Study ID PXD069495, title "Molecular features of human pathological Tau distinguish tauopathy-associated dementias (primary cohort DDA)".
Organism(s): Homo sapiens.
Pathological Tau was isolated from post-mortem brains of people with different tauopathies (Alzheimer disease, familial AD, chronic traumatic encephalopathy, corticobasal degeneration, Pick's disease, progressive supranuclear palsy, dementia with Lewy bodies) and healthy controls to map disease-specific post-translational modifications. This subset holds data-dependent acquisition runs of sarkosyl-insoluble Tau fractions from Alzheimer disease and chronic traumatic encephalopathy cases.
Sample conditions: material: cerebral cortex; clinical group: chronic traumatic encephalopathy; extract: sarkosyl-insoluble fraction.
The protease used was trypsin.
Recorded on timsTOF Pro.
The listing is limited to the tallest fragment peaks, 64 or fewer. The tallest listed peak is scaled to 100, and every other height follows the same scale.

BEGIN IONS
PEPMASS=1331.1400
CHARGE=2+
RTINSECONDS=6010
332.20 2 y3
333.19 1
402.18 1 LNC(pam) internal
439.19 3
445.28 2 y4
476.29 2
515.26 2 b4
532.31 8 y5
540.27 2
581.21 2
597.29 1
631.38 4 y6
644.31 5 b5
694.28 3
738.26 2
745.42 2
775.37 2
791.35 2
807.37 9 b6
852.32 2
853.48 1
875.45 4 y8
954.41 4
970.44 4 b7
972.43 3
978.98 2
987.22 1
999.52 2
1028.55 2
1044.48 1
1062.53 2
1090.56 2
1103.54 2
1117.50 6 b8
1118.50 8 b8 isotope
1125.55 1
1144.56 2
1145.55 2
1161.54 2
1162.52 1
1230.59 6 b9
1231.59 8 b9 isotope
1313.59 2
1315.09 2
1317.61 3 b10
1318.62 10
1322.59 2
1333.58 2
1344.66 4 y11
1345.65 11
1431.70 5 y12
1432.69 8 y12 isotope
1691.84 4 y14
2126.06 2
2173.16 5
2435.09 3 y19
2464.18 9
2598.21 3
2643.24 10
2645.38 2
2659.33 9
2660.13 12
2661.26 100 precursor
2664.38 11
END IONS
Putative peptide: ILNC(pam)EYYFISPWWDEVSLNAK (99%)
Modified residues: propionamide on C4
Elemental formula: C126H177N27O35S
Calculated mass: 2660.2621 Da
Explained intensity: 58%
Bond coverage: 13 of 20
Source protein: Calcium/calmodulin-dependent protein kinase type IV (CAMK4, Q16566)
Location: 254-274
Taxon: Homo sapiens
Measured neutral mass: 2660.265 Da
Order not shown by the fragments: N3-C4, P11-W13, D14-E15, N19-K21